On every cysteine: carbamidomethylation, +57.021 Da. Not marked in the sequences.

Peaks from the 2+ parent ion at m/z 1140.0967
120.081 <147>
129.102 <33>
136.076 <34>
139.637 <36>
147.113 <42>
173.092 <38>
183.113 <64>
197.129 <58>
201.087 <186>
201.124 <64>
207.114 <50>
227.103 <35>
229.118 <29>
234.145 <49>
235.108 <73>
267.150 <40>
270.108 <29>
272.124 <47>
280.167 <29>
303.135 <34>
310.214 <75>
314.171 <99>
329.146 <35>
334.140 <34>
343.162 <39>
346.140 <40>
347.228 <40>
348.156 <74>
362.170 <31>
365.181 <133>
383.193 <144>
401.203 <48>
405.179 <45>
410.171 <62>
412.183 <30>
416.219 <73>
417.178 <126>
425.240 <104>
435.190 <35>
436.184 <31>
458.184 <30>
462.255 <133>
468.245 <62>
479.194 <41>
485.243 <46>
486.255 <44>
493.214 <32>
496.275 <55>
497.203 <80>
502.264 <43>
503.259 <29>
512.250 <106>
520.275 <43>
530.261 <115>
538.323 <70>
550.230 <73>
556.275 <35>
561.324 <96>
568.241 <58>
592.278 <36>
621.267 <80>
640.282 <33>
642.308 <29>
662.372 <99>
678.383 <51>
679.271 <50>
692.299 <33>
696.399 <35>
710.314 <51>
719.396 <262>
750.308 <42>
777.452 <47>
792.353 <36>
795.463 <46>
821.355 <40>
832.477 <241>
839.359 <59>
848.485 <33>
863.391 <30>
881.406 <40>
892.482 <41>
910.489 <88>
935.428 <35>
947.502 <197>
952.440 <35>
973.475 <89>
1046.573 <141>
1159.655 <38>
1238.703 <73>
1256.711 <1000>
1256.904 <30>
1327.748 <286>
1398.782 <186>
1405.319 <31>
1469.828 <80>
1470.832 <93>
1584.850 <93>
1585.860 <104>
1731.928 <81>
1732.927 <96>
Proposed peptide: EALSFFDAAAPIVDLGTVDLSK (confident, 99%)
Theoretical neutral mass: 2278.1733 Da; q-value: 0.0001; From protein: Methylenetetrahydrofolate--tRNA-(uracil-5-)-methyltransferase TrmFO (trmFO, A0A857DJ34); Observed mass: 2278.179 Da
Identified fragments:
120.081,imm. F
129.102,y1-H2O
147.113,y1
173.092,a2
183.113,int. LS-H2O
201.087,b2
201.124,int. LS
207.114,int. SF-CO
229.118,int. DL
234.145,y2
235.108,int. SF
310.214,int. PIV
314.171,b3
329.146,int. DAAA
334.140,int. FDA
347.228,y3
383.193,b4-H2O
401.203,b4
405.179,int. FDAA
410.171,int. FFD
425.240,int. PIVD
462.255,y4
497.203,int. SFFD
530.261,b5-H2O
538.323,int. PIVDL
561.324,y5
662.372,y6
719.396,y7
792.353,b7-H2O
832.477,y8
863.391,b8-H2O
881.406,b8
947.502,y9
952.440,b9
1046.573,y10
1159.655,y11
1238.703,y12-H2O
1256.711,y12
1327.748,y13
1398.782,y14
1469.828,y15
1470.832,y15 iso1
1584.850,y16
1585.860,y16 iso1
1731.928,y17
1732.927,y17 iso1

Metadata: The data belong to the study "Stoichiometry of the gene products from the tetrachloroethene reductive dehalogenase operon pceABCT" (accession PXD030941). Sample from Dehalobacter restrictus. The digesting enzyme was trypsin. Instrument: Orbitrap Exploris 480; fragmentation: HCD.